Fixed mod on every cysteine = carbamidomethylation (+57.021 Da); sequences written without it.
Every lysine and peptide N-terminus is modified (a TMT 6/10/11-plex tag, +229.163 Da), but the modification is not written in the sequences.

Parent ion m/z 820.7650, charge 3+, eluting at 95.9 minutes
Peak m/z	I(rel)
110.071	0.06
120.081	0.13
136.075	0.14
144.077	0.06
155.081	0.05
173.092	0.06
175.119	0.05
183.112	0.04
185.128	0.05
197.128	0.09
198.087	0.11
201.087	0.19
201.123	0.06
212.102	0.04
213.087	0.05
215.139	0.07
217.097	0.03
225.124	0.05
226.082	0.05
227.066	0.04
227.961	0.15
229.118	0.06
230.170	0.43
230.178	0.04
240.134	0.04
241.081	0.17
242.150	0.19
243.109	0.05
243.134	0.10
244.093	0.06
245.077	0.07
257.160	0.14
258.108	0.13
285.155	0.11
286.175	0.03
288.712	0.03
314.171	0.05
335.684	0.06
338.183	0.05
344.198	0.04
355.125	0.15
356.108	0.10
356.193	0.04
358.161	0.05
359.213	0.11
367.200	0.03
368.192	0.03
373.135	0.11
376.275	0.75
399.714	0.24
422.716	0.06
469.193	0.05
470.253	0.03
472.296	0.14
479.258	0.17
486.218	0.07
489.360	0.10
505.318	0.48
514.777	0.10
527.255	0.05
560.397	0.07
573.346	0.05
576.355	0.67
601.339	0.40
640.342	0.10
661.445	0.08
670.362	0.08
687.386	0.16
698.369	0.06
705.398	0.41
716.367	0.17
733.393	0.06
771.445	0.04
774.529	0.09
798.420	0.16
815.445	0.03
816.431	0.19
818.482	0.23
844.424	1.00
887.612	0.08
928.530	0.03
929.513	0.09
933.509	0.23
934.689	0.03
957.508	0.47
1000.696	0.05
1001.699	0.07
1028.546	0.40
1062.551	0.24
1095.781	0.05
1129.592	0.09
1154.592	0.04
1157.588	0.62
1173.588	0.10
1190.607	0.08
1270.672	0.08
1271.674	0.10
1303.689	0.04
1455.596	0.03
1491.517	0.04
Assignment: ELES[Formyl]QLAEIQEDLEAEK, fairly high
Intensity explained: 71% | Backbone bonds with an ion: 16 of 16 | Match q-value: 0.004 | Observed mass: 2459.273 Da
Peak labels:
m/z 376.275: y1 +K
m/z 505.318: y2 +E
m/z 576.355: y3 +A
m/z 705.398: y4 +E
m/z 818.482: y5 +L
m/z 933.509: y6 +D
m/z 1062.551: y7 +E
m/z 1190.607: y8 +Q
m/z 1303.689: y9 +I
m/z 359.213: b1 +E
m/z 472.296: b2 +L
m/z 601.339: b3 +E
m/z 716.367: b4 +S[Formyl]
m/z 844.424: b5 +Q
m/z 957.508: b6 +L
m/z 1028.546: b7 +A
m/z 1157.588: b8 +E
m/z 1270.672: b9 +I
m/z 687.386: y4-H2O
m/z 344.198: y4-H2O^2
m/z 1173.588: y8-NH3
m/z 573.346: a3
m/z 816.431: a5
m/z 929.513: a6
m/z 1129.592: a8
m/z 173.092: internal AE-CO
m/z 185.128: internal LA
m/z 201.087: internal AE
m/z 201.123: internal DL-CO
m/z 215.139: internal LE-CO
m/z 225.124: internal LE-H2O
m/z 226.082: internal S[Formyl]Q-H2O
m/z 227.066: internal ES[Formyl]-H2O
m/z 229.118: internal DL
m/z 242.150: internal QL
m/z 243.134: internal LE
m/z 244.093: internal S[Formyl]Q
m/z 245.077: internal ES[Formyl]
m/z 258.108: internal QE
m/z 314.171: internal LAE
m/z 355.125: internal ES[Formyl]Q-H2O
m/z 358.161: internal LES[Formyl]
m/z 373.135: internal ES[Formyl]Q
m/z 486.218: internal LES[Formyl]Q
m/z 230.170: whole tag
m/z 1271.674: b9+i

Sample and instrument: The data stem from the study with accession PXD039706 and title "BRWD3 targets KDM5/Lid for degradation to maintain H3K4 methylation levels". The sample derives from Drosophila melanogaster. Sample conditions: material: embryos; time: 18-24 h after egg laying; extract: anti-HA immunoprecipitation; mixed conditions: BRWD3-HA IP and Oregon-R control IP, 3 replicates each. Enzymatic digestion was performed using trypsin. Tandem mass spectra were obtained on Orbitrap Fusion by means of HCD fragmentation.